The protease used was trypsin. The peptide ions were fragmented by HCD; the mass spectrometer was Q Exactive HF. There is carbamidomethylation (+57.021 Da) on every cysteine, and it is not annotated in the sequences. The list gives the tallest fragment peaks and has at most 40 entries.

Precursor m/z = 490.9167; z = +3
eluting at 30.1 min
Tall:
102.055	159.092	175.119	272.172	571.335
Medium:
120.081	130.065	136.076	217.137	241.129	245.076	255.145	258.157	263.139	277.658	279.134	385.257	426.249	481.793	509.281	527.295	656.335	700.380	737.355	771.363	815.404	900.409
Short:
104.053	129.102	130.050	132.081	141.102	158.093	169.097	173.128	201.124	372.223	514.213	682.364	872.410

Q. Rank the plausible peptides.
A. TRPATEDEWIPR
How sure: almost certain

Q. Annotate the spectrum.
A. 102.06: imm. E | 141.10: PA-CO internal | 158.09: y1-NH3 | 159.09: imm. W | 169.10: PA internal | 175.12: y1 | 241.13: b2-NH3 | 245.08: ED internal | 255.15: y2-NH3 | 258.16: b2 | 272.17: y2 | 277.66: y4-NH3++ | 385.26: y3 | 426.25: b4 | 509.28: b5-H2O | 514.21: PATED internal | 527.30: b5 | 571.34: y4 | 656.34: b6 | 682.36: y5-H2O | 700.38: y5 | 771.36: b7 | 815.40: y6 | 872.41: a8 | 900.41: b8

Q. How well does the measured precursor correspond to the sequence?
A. +1.3 ppm, based on a calculated m/z of 490.9160.

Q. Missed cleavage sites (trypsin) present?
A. Count: 0.